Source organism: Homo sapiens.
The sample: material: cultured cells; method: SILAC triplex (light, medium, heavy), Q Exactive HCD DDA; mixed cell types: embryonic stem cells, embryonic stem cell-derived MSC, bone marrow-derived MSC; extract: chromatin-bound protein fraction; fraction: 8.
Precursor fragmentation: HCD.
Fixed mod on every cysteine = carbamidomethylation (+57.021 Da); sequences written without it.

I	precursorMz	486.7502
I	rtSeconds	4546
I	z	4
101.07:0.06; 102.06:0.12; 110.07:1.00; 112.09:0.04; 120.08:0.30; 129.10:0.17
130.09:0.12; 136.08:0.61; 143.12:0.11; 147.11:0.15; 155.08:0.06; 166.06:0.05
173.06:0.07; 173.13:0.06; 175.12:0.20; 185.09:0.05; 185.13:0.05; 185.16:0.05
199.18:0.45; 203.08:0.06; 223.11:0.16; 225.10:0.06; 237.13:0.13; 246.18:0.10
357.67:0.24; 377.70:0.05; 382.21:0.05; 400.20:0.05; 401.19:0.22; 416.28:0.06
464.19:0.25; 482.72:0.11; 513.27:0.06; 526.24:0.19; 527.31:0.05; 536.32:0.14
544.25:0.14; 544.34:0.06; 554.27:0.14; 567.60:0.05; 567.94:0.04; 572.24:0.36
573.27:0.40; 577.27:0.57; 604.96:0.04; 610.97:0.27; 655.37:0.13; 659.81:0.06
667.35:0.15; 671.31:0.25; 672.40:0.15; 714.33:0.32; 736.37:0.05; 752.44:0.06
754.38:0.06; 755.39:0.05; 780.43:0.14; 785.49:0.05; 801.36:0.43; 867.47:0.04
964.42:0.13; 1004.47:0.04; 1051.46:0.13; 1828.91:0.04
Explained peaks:
175.12 → y(1)
464.19 → y(3)
577.27 → y(4)
714.33 → y(5)
357.67 → y(5)++
801.36 → y(6)
401.19 → y(6)++
964.42 → y(7)
482.72 → y(7)++
1051.46 → y(8)
526.24 → y(8)++
659.81 → y(11)++
573.27 → y(14)+++
610.97 → y(15)+++
780.43 → b(7)
382.21 → b(7)-NH3++
199.18 → a(2)
752.44 → a(7)
155.08 → PG internal
225.10 → SH internal
400.20 → NRE internal
513.27 → LNRE internal
102.06 → imm. E
110.07 → imm. H
112.09 → imm. R-NH3
136.08 → imm. Y
Peptide: LLNREPGLSYSHLCER (near certain)
Molecular formula: C83H134N26O26S | Theoretical neutral mass: 1942.9683 Da | Precursor error: +1.7 ppm | Explained intensity: 62% | Backbone bonds with an ion: 11 of 15 | Protein match: Vertnin (VRTN, Q9H8Y1) | Location: 273-288 | Species: Homo sapiens | Observed mass: 1942.972 Da